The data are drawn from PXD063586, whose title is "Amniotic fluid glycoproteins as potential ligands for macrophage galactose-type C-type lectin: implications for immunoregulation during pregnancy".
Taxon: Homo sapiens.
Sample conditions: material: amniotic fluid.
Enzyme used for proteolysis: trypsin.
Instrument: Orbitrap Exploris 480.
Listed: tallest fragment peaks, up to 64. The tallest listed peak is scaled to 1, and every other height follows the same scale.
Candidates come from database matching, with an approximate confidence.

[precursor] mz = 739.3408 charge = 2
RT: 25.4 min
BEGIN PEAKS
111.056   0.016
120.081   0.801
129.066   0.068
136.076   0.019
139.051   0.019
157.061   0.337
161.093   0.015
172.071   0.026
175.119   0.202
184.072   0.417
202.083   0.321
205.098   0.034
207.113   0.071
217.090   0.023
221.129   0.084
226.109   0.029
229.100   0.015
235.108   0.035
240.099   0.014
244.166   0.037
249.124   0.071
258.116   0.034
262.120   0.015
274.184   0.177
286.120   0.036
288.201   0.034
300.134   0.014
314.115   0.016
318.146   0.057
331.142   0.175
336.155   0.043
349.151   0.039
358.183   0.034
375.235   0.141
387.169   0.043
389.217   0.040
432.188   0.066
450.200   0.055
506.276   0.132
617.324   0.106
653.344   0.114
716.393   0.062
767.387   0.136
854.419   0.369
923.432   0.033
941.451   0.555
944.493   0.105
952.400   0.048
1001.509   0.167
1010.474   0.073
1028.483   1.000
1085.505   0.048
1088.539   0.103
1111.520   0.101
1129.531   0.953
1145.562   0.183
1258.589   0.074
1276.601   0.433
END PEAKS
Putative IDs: {"[Carbamidomethyl]-GSFTSSSNFMSIR": "leaning, 70%"}
Neutral mass: 1476.667 Da
Labelled peaks: y1 = 175.119 | y2 = 288.201 | y3 = 375.235 | y4 = 506.276 | y5 = 653.344 | y6 = 767.387 | y7 = 854.419 | y8 = 941.451 | y9 = 1028.483 | y10 = 1129.531 | y11 = 1276.601 | b2 = 202.083 | b3 = 349.151 | b4 = 450.200 | y9-H2O = 1010.474 | y10-H2O = 1111.520 | y11-H2O = 1258.589 | b2-H2O = 184.072 | b3-H2O = 331.142 | b4-H2O = 432.188 | int SF-CO = 207.113 | int FT-CO = 221.129 | int SF = 235.108 | int FT = 249.124 | int NF = 262.120 | int SFT-H2O = 318.146 | int SFT = 336.155 | immonium F = 120.081